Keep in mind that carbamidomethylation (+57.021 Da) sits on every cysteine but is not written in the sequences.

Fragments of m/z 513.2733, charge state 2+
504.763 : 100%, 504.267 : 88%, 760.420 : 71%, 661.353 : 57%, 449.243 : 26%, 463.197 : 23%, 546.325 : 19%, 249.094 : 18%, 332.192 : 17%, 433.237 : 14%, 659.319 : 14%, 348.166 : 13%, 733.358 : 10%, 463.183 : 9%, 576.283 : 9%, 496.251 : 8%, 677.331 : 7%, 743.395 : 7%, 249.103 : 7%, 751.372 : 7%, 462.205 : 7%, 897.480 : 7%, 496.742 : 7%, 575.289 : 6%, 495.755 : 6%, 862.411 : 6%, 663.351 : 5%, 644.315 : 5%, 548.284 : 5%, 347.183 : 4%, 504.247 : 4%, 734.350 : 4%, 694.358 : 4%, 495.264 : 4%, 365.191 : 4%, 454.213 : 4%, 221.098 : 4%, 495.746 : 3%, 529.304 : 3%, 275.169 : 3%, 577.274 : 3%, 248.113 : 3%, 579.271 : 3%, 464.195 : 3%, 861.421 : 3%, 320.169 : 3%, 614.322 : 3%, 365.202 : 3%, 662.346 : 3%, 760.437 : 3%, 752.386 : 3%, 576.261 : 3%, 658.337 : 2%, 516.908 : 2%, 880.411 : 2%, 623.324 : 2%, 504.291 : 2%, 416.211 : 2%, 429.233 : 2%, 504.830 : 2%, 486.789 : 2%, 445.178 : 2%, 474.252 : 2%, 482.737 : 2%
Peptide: QHVDLTGQK, 0.99
Theoretical neutral mass: 1024.5302 Da | Precursor mass error: +1.8 ppm | Backbone bonds with an ion: 7 of 8 | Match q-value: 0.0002 | Taxon: Candidatus Lokiarchaeum | Order not shown by the fragments: Q8-K9
Annotated peaks: 248.113 = b2-H2O+, 249.094 = b2-NH3+, 275.169 = y2+, 332.192 = y3+, 347.183 = b3-H2O+, 348.166 = b3-NH3+, 365.191 = b3+, 416.211 = y4-NH3+, 429.233 = int VDLT, 433.237 = y4+, 449.243 = y8++, 462.205 = b4-H2O+, 463.197 = b4-NH3+, 504.267 = precursor-H2O++, 504.763 = precursor-NH3++, 529.304 = y5-NH3+, 546.325 = y5+, 575.289 = b5-H2O+, 576.283 = b5-NH3+, 644.315 = y6-NH3+, 661.353 = y6+, 677.331 = b6-NH3+, 694.358 = b6+, 733.358 = b7-H2O+, 734.350 = b7-NH3+, 743.395 = y7-NH3+, 751.372 = b7+, 760.420 = y7+, 861.421 = b8-H2O+, 862.411 = b8-NH3+, 897.480 = y8+

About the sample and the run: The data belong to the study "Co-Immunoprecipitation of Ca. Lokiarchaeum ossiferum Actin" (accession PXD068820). Derived from Candidatus Lokiarchaeum ossiferum. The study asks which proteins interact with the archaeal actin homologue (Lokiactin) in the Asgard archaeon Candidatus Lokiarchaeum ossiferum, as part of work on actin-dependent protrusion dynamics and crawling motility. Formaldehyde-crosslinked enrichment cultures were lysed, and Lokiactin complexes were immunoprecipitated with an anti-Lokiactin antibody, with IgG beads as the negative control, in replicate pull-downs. The protein sample was treated with trypsin for digestion. Measured on timsTOF HT.